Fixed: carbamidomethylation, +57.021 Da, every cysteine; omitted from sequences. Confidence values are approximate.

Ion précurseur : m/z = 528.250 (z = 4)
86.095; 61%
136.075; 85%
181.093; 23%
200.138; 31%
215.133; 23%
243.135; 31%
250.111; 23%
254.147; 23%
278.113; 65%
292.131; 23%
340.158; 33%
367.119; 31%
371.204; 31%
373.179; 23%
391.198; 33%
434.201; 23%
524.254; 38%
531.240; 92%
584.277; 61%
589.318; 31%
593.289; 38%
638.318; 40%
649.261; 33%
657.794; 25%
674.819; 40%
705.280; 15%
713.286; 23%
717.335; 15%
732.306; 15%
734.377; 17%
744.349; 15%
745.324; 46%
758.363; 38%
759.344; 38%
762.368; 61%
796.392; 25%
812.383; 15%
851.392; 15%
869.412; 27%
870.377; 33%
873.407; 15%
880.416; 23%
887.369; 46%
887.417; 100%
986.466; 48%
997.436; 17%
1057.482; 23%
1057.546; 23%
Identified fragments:
y3	371.204
y4	531.240
y6	758.363
y8	986.466
y10++	593.289
y11++	674.819
b2	278.113
b3	391.198
b6	762.368
y7-NH3	870.377
y10-H2O++	584.277
y14-H2O++	851.392
a6	734.377
internal LE	243.135
internal YQ	292.131
Imm-L/I	86.095
Imm-Y	136.075
Assignment: YNLEELYQAVENLCSHK 99%
Formula: C92H140N24O31S; Calculated monoisotopic mass: 2108.9837 Da; Share of listed intensity explained: 47%; Cleavages seen: 8 of 16; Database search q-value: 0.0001; Protein's organism: Homo sapiens; Precursor neutral mass: 2108.971 Da

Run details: Species sampled: Homo sapiens. Experimental condition: strain: induced pluripotent stem cell line 606A1, passage 46; material: cell lysate. Digestion enzyme: trypsin. Spectra were acquired on TripleTOF 5600.